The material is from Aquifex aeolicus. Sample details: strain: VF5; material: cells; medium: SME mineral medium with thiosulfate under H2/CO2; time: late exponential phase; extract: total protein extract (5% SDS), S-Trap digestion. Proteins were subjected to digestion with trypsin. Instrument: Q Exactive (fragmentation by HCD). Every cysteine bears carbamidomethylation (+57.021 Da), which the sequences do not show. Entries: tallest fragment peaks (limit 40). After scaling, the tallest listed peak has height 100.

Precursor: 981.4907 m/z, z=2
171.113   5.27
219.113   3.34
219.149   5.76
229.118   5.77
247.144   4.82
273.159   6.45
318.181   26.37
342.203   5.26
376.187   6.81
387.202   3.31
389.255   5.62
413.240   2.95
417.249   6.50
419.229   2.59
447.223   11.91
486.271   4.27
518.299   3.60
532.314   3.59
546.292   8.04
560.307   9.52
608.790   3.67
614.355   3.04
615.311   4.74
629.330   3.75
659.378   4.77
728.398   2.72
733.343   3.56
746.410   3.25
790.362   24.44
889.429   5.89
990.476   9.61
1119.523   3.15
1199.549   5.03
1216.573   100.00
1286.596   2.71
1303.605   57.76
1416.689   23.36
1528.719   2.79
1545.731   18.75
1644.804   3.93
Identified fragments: 171.113 = b2; 219.113 = int. AF; 219.149 = int. FV-CO; 229.118 = int. VE; 247.144 = int. FV; 318.181 = b3; 342.203 = int. VEL; 376.187 = int. FVE; 389.255 = a4; 417.249 = b4; 447.223 = int. AFVE; 518.299 = a5; 546.292 = b5; 608.790 = y11²⁺; 659.378 = b6; 728.398 = b7-H2O; 733.343 = y6; 746.410 = b7; 790.362 = y7; 889.429 = y8; 990.476 = y9; 1119.523 = y10; 1199.549 = y11-NH3; 1216.573 = y11; 1303.605 = y12; 1416.689 = y13; 1545.731 = y14; 1644.804 = y15
Rank 1: VAFVELSPETVGGNCLNR
Match confidence: confident
Chemical formula: C84H136N24O28S
Precursor error: -0.4 ppm
Backbone bonds with an ion: 11 of 17
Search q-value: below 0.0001
From protein: Dihydrolipoyl dehydrogenase (lpdA, O66945)
Protein positions: 28-45
Order not fixed by the main ion series: V1-A2, G13-R18